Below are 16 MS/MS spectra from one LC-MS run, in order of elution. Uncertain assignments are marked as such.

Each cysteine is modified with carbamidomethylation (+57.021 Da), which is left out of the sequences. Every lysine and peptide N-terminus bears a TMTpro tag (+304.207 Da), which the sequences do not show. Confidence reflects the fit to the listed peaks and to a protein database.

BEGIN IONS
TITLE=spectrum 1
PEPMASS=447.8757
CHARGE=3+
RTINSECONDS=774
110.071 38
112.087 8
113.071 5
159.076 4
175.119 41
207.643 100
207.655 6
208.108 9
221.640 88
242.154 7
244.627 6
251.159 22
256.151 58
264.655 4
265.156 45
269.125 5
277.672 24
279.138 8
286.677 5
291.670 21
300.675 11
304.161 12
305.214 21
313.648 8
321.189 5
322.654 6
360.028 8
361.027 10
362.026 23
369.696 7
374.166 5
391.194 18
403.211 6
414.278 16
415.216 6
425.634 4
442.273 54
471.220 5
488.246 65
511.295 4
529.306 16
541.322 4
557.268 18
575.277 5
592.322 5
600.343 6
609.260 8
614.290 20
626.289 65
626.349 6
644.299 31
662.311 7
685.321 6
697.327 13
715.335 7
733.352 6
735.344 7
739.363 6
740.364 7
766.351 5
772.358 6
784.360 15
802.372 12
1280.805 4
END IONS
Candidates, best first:
  HSASS[Phospho]PSER (85%)
  HSAS[Phospho]SPSER (15%)
Localization is not certain.
Error: +0.5 ppm
Source protein: Condensin complex subunit 2 (NCAPH, Q15003)
What each peak is (best match):
ion	m/z
imm H	110.071
imm R-NH3	112.087
int. SA	159.076
y1	175.119
b1^2	221.640
y4^2	244.627
b2-H2O^2	256.151
b2^2	265.156
y5-H3PO4^2	279.138
b3-H2O^2	291.670
b3^2	300.675
y2	304.161
tag ion	305.214
y6-H3PO4^2	322.654
y3-NH3	374.166
y3	391.194
a1	414.278
precursor-H3PO4^3	415.216
b1	442.273
y4-NH3	471.220
y4	488.246
b2-H2O	511.295
b2	529.306
y5-H3PO4	557.268
b3	600.343
y6-H3PO4	644.299
y7-H3PO4	715.335
y8-H3PO4	802.372

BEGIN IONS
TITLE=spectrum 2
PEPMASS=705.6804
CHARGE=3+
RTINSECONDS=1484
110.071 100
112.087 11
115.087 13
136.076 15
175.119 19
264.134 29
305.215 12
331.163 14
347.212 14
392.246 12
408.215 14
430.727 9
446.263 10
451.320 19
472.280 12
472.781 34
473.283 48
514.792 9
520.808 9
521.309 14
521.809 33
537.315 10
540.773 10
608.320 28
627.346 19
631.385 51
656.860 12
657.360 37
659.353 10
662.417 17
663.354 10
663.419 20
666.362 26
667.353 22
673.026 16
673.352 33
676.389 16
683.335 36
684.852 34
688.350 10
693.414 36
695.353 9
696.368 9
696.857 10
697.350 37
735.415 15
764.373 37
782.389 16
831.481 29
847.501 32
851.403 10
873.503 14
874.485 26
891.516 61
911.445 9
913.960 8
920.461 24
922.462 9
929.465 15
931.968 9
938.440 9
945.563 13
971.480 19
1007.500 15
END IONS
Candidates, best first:
  SSESS[Phospho]PQHPTPPARPR (98%)
Error: -1.7 ppm
Source protein: Dual specificity mitogen-activated protein kinase kinase 7 (MAP2K7, O14733)
What each peak is:
ion	m/z
imm H	110.071
imm R-NH3	112.087
y1	175.119
tag ion	305.215
y6^2	347.212
b1	392.246
y8^2	446.263
y9^2	514.792
b3	608.320
y11^2	627.346
a4	667.353
precursor-H3PO4^3	673.026
y6-NH3	676.389
y6	693.414
b4	695.353
b5-H3PO4	764.373
y8-H2O	873.503
y8-NH3	874.485
y8	891.516

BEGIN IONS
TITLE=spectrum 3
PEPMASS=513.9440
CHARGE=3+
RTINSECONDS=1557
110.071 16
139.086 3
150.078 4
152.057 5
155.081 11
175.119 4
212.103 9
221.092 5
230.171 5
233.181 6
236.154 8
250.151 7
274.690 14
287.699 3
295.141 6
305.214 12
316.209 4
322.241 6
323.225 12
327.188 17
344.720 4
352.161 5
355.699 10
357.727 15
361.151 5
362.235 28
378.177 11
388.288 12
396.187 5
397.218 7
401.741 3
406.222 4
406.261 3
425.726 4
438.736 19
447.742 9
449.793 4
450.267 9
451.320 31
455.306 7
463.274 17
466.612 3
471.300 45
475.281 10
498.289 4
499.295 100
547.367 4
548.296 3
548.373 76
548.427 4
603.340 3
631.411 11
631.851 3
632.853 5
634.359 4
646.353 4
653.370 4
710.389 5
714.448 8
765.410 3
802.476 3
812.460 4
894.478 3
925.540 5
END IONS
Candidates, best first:
  GHPGGTT[Phospho]PK (98%)
Error: -0.1 ppm
Source protein: Isoform 3 of Ligand-dependent corepressor (LCOR, Q96JN0-3)
What each peak is:
ion	m/z
imm H	110.071
int. PG	155.081
int. PGG	212.103
b2^2	250.151
y2^2	274.690
tag ion	305.214
y3-H3PO4^2	316.209
b4^2	327.188
b5^2	355.699
b1	362.235
b6-H2O^2	397.218
b6^2	406.222
b7-H3PO4^2	447.742
y1	451.320
a2	471.300
b2	499.295
y2	548.373
y3-H3PO4	631.411
b4	653.370
b5	710.389
b7-H3PO4	894.478

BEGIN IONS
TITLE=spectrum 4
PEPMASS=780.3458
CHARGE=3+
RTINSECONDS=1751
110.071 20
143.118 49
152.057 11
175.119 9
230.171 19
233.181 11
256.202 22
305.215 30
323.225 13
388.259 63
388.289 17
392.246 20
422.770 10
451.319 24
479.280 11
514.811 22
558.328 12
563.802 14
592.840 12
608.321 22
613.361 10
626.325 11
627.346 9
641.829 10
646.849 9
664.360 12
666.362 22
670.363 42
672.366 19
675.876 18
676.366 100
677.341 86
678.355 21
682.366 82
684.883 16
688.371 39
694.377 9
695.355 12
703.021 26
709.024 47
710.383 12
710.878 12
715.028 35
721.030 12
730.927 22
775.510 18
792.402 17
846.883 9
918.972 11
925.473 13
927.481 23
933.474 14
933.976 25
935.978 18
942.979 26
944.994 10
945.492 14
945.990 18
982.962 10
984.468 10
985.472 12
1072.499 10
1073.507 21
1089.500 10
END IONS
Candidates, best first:
  SSESPS[Phospho]S[Phospho]SPSS[Phospho]PARK (65%)
  SSESPS[Phospho]SS[Phospho]PSS[Phospho]PARK (15%)
  SSES[Phospho]PSS[Phospho]SPSS[Phospho]PARK (10%)
Localization is not certain.
Source protein: Protein DOP1B (DOP1B, Q9Y3R5)
What each peak is (best match):
ion	m/z
tag ion	305.215
y4^2	388.259
b1	392.246
y5-H3PO4^2	422.770
y1	451.319
b2	479.280
y7-H3PO4^2	514.811
y8-H3PO4^2	558.328
y7^2	563.802
b3	608.321
y9-H3PO4^2	641.829
b4-H2O	677.341
b4	695.355
y4	775.510
b5	792.402
y5-NH3	925.473

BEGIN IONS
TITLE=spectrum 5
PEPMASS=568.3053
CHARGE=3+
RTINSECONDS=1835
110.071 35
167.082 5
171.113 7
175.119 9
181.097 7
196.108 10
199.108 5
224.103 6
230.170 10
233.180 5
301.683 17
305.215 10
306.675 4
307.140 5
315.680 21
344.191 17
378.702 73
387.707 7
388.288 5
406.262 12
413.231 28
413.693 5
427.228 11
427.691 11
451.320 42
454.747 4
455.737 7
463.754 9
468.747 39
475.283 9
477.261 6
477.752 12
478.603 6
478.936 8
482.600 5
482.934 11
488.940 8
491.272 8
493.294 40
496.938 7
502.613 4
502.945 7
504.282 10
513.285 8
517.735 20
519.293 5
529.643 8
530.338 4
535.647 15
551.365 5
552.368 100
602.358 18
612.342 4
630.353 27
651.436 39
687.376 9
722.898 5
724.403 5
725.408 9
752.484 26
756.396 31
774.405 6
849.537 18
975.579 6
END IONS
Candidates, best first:
  TSHGS[Phospho]PTVTK (99%)
Error: -0.4 ppm
Source protein: Nuclear receptor coactivator 7 (NCOA7, Q8NI08)
What each peak is:
ion	m/z
imm H	110.071
int. PT-CO	171.113
int. PT-H2O	181.097
int. PT	199.108
tag ion	305.215
b3-H2O^2	306.675
b3^2	315.680
b4^2	344.191
b5-H3PO4^2	378.702
b1	406.262
b6-H3PO4^2	427.228
b5^2	427.691
y1	451.320
b2-H2O	475.283
b7-H3PO4^2	477.752
b2	493.294
b7-H2O^2	517.735
precursor-H3PO4^3	535.647
y2	552.368
a3	602.358
b3-H2O	612.342
b3	630.353
y3	651.436
b4	687.376
y4	752.484
b5-H3PO4	756.396
y5	849.537
y7-H3PO4	975.579

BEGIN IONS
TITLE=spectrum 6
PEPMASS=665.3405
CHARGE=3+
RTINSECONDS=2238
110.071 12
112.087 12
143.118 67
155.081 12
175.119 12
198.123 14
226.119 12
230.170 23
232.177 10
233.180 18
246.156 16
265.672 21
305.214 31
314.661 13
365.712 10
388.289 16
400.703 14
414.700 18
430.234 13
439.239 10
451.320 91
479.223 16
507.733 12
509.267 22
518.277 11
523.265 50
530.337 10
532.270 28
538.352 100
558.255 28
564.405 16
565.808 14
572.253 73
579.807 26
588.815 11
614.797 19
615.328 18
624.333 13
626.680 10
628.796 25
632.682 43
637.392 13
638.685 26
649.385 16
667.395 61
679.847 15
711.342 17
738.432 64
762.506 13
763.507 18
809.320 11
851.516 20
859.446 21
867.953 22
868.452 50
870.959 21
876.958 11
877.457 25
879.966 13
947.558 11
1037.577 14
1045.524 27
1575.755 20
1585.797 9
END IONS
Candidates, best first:
  RS[Phospho]AEEGELAESK (75%)
What each peak is:
ion	m/z
imm R-NH3	112.087
b2-H3PO4^2	265.672
tag ion	305.214
b2^2	314.661
b4-H3PO4^2	365.712
b4^2	414.700
b5-H3PO4^2	430.234
y1	451.320
b5^2	479.223
b6^2	507.733
b7-H3PO4^2	523.265
b2-H3PO4	530.337
y2	538.352
b7^2	572.253
b8-H3PO4^2	579.807
b9-H3PO4^2	615.328
b8^2	628.796
precursor-H3PO4^3	632.682
y3-H2O	649.385
y3	667.395
b10-H3PO4^2	679.847
y4	738.432
y5	851.516
y7	1037.577
b7-H3PO4	1045.524

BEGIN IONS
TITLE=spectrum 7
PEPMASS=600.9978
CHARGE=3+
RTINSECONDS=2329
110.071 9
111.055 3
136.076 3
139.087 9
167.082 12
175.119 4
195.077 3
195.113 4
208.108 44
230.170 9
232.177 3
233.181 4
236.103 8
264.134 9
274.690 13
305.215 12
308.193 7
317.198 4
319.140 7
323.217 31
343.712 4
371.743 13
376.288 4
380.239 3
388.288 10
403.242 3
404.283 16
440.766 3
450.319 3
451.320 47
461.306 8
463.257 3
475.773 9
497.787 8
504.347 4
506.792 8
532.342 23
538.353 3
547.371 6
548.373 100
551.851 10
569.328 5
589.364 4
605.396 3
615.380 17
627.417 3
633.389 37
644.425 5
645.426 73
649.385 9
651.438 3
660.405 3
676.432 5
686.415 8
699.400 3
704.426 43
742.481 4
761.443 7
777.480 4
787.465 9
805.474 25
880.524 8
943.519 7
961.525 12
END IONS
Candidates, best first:
  VGATATSS[Phospho]PPPK (80%)
  VGATATS[Phospho]SPPPK (15%)
Localization is not certain.
Source protein: UAP56-interacting factor (FYTTD1, Q96QD9)
What each peak is (best match):
ion	m/z
int. PP	195.113
y2^2	274.690
tag ion	305.215
y3^2	323.217
y4^2	371.743
a1	376.288
b1	404.283
y1	451.320
b2	461.306
a3	504.347
b3	532.342
y2	548.373
a4	605.396
b4-H2O	615.380
y3-H2O	627.417
b4	633.389
y3	645.426
a5	676.432
b5-H2O	686.415
b5	704.426
y4	742.481
a6	777.480
b6-H2O	787.465
b6	805.474
b8-H3PO4	961.525

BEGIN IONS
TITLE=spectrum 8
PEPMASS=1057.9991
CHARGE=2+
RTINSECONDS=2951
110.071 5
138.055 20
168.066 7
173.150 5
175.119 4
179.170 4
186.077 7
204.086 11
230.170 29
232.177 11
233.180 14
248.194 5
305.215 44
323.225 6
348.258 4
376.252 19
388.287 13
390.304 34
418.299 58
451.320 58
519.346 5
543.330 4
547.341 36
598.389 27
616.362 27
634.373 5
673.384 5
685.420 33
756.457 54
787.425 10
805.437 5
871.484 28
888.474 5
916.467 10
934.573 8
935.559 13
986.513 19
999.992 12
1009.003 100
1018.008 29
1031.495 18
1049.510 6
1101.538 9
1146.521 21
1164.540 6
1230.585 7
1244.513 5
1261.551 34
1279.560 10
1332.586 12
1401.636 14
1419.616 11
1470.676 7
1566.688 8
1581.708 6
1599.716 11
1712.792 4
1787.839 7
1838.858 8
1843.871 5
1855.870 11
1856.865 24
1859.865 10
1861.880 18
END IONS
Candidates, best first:
  IES[Phospho]GNEDDDASFK (99%)
Error: +6.4 ppm
Source protein: Eukaryotic translation initiation factor 5B (EIF5B, O60841)
What each peak is:
ion	m/z
tag ion	305.215
a1	390.304
b1	418.299
y1	451.320
a2	519.346
b2	547.341
y2	598.389
b3-H3PO4	616.362
b4-H3PO4	673.384
y3	685.420
y4	756.457
b5-H3PO4	787.425
y5	871.484
b6-H3PO4	916.467
y6	986.513
precursor-H3PO4^2	1009.003
b7-H3PO4	1031.495
y7	1101.538
b8-H3PO4	1146.521
y8	1230.585
b9-H3PO4	1261.551
b10-H3PO4	1332.586
y10	1401.636
b11-H3PO4	1419.616
y11-H3PO4	1470.676
b12-H3PO4	1566.688
y12-H3PO4	1599.716

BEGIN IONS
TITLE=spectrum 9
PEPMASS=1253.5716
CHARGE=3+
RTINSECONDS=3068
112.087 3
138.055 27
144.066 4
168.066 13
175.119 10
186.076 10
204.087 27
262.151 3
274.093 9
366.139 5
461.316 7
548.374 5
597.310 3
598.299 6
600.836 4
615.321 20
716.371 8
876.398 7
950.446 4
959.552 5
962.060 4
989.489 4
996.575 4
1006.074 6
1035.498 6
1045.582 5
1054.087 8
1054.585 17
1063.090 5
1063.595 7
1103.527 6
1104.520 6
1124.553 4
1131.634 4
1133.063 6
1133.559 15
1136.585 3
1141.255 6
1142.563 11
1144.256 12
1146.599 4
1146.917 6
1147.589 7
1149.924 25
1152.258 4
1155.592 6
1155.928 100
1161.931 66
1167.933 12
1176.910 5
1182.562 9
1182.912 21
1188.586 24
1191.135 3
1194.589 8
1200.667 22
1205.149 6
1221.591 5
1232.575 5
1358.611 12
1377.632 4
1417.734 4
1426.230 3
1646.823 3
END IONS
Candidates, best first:
  RQGLAETAS[Phospho]PVAVSLRS[Phospho]DGS[Phospho]ENLCTPQQSR (70%)
  RQGLAETAS[Phospho]PVAVS[Phospho]LRSDGS[Phospho]ENLCTPQQSR (15%)
Localization is not certain.
Source protein: Pericentriolar material 1 protein (PCM1, Q15154)
What each peak is (best match):
ion	m/z
imm R-NH3	112.087
y1	175.119
y2	262.151
b1	461.316
y5-H2O	597.310
y5-NH3	598.299
b9-H3PO4^2	600.836
y5	615.321
y6	716.371
y7	876.398
b6	959.552
b16-H3PO4^2	962.060
y8	989.489
y9	1103.527
b8	1131.634
b9-H3PO4	1200.667
y10	1232.575
y12-H3PO4	1358.611

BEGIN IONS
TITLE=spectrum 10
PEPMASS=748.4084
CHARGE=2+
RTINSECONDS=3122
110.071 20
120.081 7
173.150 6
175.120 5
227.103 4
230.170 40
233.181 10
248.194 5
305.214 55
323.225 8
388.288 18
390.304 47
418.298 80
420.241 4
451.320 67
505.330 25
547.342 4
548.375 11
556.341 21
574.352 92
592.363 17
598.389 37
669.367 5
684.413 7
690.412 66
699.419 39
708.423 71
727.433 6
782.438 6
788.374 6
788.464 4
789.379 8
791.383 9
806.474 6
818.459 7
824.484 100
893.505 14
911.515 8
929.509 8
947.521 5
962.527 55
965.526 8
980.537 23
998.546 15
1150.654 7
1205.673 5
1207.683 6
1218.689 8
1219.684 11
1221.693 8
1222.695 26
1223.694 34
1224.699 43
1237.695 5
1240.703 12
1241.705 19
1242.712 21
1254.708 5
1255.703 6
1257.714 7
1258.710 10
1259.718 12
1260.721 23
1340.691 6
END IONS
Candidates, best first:
  ISS[Phospho]PEFK (99%)
Error: +2.8 ppm
Source protein: Neuroblast differentiation-associated protein AHNAK (AHNAK, Q09666)
What each peak is:
ion	m/z
imm F	120.081
int. PE	227.103
tag ion	305.214
a1	390.304
b1	418.298
y1	451.320
b2	505.330
b3-H3PO4	574.352
y2	598.389
precursor-H3PO4^2	699.419
y3	727.433
y4-H2O	806.474
y4	824.484
y5-H3PO4	893.505
b6-H3PO4	947.521
y6-H3PO4	980.537

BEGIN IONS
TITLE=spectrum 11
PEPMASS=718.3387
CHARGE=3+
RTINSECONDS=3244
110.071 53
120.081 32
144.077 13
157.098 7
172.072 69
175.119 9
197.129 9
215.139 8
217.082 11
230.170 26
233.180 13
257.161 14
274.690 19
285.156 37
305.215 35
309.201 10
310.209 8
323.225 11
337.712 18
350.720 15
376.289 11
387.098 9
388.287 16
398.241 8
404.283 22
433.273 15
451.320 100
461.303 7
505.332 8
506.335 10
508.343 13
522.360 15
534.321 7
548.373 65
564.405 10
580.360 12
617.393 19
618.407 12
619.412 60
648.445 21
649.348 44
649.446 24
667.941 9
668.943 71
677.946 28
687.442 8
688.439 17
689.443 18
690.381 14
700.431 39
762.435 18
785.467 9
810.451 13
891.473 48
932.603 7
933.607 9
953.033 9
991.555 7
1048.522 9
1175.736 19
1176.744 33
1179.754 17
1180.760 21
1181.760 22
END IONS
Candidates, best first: not identified

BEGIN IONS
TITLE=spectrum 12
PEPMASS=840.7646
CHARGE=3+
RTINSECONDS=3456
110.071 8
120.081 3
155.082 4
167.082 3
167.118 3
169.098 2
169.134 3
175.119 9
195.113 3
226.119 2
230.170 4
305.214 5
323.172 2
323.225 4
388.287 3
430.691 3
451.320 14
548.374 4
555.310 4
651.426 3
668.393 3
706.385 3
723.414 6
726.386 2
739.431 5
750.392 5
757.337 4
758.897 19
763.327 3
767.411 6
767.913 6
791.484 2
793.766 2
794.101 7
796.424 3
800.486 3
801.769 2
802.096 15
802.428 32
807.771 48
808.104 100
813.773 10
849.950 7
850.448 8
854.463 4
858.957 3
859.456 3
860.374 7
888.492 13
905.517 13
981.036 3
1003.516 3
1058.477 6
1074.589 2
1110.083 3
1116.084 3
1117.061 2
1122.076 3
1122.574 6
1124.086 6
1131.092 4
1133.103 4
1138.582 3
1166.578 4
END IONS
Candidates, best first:
  FRDLS[Phospho]PPRYDSLVQSQAR picked at isotope +1 (90%)
Source protein: CDK5 regulatory subunit-associated protein 2 (CDK5RAP2, Q96SN8)
What each peak is:
ion	m/z
imm F	120.081
y1	175.119
tag ion	305.214
b3-NH3	706.385
b3	723.414
y13-NH3^2	750.392
b10-H3PO4^2	767.411
b10-H3PO4^2 isotope	767.913
precursor-H3PO4^3	807.771
precursor-H3PO4^3 isotope	808.104
y15-H3PO4^2	849.950
y15-H3PO4^2 isotope	850.448
y8	888.492
b5-H3PO4	905.517
b14-H3PO4^2	981.036
y9	1003.516
b17-H3PO4^2	1124.086
y10	1166.578

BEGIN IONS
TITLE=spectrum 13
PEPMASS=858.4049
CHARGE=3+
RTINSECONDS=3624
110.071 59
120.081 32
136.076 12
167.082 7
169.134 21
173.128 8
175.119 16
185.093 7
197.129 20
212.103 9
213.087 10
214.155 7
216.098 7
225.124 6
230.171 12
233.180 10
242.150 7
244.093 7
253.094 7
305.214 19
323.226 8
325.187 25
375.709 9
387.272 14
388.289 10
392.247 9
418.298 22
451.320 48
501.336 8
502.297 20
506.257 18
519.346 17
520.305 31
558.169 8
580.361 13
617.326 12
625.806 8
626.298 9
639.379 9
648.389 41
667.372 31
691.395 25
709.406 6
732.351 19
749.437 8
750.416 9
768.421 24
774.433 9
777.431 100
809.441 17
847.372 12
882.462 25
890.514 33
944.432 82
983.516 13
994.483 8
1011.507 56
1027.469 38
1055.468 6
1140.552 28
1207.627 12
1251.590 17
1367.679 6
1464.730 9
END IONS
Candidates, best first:
  SQFTNEPVQLT[Phospho]PDDDDIVR (99%)
Error: -3.5 ppm
Source protein: Protein kinase C iota type (PRKCI, P41743)
What each peak is:
ion	m/z
imm F	120.081
int. PV-CO	169.134
y1	175.119
int. PD-CO	185.093
int. PV	197.129
int. PD	213.087
int. QL-CO	214.155
int. TN	216.098
int. QL	242.150
int. NE	244.093
tag ion	305.214
int. PVQ	325.187
y3	387.272
b1	392.247
y4	502.297
b2	520.305
int. PDDDD	558.169
y5	617.326
a3	639.379
b3	667.372
y6	732.351
b4-H2O	750.416
b4	768.421
y7	847.372
b5	882.462
y8	944.432
a6	983.516
b6-NH3	994.483
b6	1011.507
y17^2	1027.469
y10-H3PO4	1140.552
b8	1207.627
y12-H3PO4	1367.679
y13-H3PO4	1464.730

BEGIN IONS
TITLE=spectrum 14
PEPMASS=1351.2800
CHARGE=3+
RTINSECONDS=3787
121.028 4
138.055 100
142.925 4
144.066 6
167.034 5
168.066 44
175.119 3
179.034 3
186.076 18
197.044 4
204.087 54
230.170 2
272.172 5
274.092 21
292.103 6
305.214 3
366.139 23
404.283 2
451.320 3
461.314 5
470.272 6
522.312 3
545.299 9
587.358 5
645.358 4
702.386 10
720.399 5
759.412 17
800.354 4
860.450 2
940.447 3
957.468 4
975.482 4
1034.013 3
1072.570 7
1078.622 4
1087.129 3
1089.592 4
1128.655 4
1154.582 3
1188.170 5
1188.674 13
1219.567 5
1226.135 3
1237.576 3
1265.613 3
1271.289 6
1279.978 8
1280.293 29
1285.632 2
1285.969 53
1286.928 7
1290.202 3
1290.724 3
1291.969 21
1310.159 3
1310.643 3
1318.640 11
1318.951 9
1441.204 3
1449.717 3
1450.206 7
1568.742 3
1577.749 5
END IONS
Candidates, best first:
  RGS[Phospho]DASDFDISEIQS[Phospho]VCSDVETVPQTHRPTPR picked at isotope +1 (25%)
  RGS[Phospho]DASDFDIS[Phospho]EIQSVCSDVETVPQTHRPTPR picked at isotope +1 (20%)
  RGS[Phospho]DASDFDISEIQSVCS[Phospho]DVETVPQTHRPTPR picked at isotope +1 (15%)
  RGSDAS[Phospho]DFDISEIQS[Phospho]VCSDVETVPQTHRPTPR picked at isotope +1 (10%)
Localization is not certain.
What each peak is (best match):
ion	m/z
y1	175.119
y2	272.172
tag ion	305.214
b1	461.314
y4	470.272
y9^2	545.299
b3-H3PO4	587.358
y11^2	645.358
b4-H3PO4	702.386
y13^2	759.412
b4	800.354
y15^2	860.450
y16^2	940.447
b7-H3PO4	975.482
y9-NH3	1072.570
y9	1089.592
b9-H3PO4	1237.576

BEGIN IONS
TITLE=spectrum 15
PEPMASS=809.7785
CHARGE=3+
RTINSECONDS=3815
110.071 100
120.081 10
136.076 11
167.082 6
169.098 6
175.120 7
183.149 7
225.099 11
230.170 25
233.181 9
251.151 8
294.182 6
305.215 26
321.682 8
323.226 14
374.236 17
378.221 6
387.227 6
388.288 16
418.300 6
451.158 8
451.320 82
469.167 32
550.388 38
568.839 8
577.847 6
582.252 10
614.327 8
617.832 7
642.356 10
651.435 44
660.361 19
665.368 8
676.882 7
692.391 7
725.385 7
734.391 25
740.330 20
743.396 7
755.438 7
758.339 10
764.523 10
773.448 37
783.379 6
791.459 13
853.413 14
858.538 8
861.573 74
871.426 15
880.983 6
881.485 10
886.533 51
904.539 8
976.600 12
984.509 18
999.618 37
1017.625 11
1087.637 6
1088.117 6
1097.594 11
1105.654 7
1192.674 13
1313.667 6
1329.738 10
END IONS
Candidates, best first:
  S[Phospho]QGTLIIHSEDPLTVK picked at isotope +1 (99%)
Source protein: Cordon-bleu protein-like 1 (COBLL1, Q53SF7)
What each peak is:
ion	m/z
imm H	110.071
int. HS	225.099
int. IH	251.151
tag ion	305.215
y1	451.320
int. HSED	469.167
y2	550.388
b8-H3PO4^2	568.839
b8^2	617.832
y3	651.435
b4-H3PO4	660.361
y9^2	665.368
b10-H3PO4^2	676.882
b11-H3PO4^2	734.391
b4-H2O	740.330
b4	758.339
y4	764.523
b5-H3PO4	773.448
b11^2	783.379
b5-H2O	853.413
y5	861.573
b5	871.426
b6-H3PO4	886.533
y6	976.600
b6	984.509
b7-H3PO4	999.618
y7-H2O	1087.637
b7	1097.594
y7	1105.654
y8	1192.674
y9	1329.738

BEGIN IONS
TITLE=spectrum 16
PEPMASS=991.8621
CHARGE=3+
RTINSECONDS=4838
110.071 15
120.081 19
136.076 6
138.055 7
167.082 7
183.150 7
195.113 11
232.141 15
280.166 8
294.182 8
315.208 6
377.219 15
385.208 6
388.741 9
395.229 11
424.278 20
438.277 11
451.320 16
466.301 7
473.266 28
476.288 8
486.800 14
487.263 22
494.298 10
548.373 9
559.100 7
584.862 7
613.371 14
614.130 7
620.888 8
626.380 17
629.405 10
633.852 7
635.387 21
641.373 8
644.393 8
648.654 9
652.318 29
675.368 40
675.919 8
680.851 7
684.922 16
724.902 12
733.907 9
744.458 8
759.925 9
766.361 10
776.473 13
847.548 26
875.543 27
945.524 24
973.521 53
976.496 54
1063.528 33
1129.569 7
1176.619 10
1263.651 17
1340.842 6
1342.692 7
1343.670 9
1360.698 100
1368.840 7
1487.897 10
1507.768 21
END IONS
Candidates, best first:
  RVS[Phospho]FVPPVTVFPSLSPLNPAHN[Deamidated]GR (90%)
Error: +1.6 ppm
Source protein: Mucin-5B (MUC5B, Q9HC84)
What each peak is:
ion	m/z
imm H	110.071
imm F	120.081
int. PP	195.113
y2	232.141
int. VPP	294.182
b3-H3PO4^2	315.208
int. PSLS	385.208
b4-H3PO4^2	388.741
int. PPVT	395.229
b5-H3PO4^2	438.277
b6-H3PO4^2	486.800
b5^2	487.263
int. PPVTV	494.298
b8-H3PO4^2	584.862
b3-H3PO4	629.405
b8^2	633.852
b9-H3PO4^2	635.387
y6	652.318
b9-H2O^2	675.368
y13^2	680.851
b10-H3PO4^2	684.922
b10-H2O^2	724.902
b10^2	733.907
y7	766.361
b4-H3PO4	776.473
b5-H3PO4	875.543
a5	945.524
b5	973.521
y9	976.496
y10	1063.528
y11	1176.619
y12	1263.651
y13-H2O	1342.692
y13-NH3	1343.670
y13	1360.698
b10-H3PO4	1368.840
y14	1507.768

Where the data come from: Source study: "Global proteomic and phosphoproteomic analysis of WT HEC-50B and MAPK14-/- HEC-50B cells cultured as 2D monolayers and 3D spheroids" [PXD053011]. Organism of origin: Homo sapiens. Conditions of this sample: strain: HEC-50B; material: cells; time: 12 days culture; extract: phosphopeptides (Fe-NTA enrichment); mixed conditions: wild type and MAPK14 knockout, 2D monolayer and 3D spheroid; fraction: 4. Protease for the digest: trypsin. Fragmentation by HCD; spectra measured on Orbitrap Exploris 480.